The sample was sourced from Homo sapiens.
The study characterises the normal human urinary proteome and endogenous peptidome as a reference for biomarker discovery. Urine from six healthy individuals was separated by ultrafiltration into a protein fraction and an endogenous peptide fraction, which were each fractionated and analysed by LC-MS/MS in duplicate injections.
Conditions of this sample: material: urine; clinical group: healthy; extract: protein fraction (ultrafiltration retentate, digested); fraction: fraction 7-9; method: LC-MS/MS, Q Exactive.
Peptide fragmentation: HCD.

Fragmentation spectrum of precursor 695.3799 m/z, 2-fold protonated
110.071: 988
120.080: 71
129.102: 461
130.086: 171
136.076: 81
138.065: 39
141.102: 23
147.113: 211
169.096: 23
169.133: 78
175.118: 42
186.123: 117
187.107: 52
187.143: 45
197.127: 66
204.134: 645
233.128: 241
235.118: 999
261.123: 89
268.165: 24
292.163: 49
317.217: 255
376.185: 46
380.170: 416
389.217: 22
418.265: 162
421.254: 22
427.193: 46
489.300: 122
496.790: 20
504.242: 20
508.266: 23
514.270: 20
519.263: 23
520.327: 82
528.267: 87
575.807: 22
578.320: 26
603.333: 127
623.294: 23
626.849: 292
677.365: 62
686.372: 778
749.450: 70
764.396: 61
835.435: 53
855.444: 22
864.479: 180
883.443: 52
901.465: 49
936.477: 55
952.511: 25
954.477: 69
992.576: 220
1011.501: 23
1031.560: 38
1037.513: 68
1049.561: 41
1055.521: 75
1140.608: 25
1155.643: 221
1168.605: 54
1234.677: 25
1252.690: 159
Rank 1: HPYKDFIATLGK
Assignment confidence: 99%
Mass error: +0.0 ppm
Share of listed intensity explained: 87%
Bonds covered: 10 of 11
Source protein: Prostatic acid phosphatase (ACP3, P15309)
Position in protein: 182-193
Neutral mass: 1388.745 Da
Fragment matches: y1 = 147.113, y2 = 204.134, y3 = 317.217, y4 = 418.265, y5 = 489.300, y7 = 749.450, y8 = 864.479, y9 = 992.576, y9++ = 496.790, y10 = 1155.643, y10++ = 578.320, y11 = 1252.690, y11++ = 626.849, b2 = 235.118, y1-H2O = 129.102, y1-NH3 = 130.086, y2-H2O = 186.123, y2-NH3 = 187.107, y11-H2O = 1234.677, b3-H2O = 380.170, b4-H2O = 508.266, b5-H2O = 623.294, b7-H2O = 883.443, b8-H2O = 954.477, b9-H2O = 1055.521, b9-H2O++ = 528.267, b10-H2O = 1168.605, precursor-H2O++ = 686.372, int(PY-CO) = 233.128, int(PY) = 261.123, int(YK) = 292.163, int(DFI) = 376.185, int(PYK) = 389.217, int(PYKD) = 504.242, int(PYKDFI) = 764.396, H immonium = 110.071, F immonium = 120.080, Y immonium = 136.076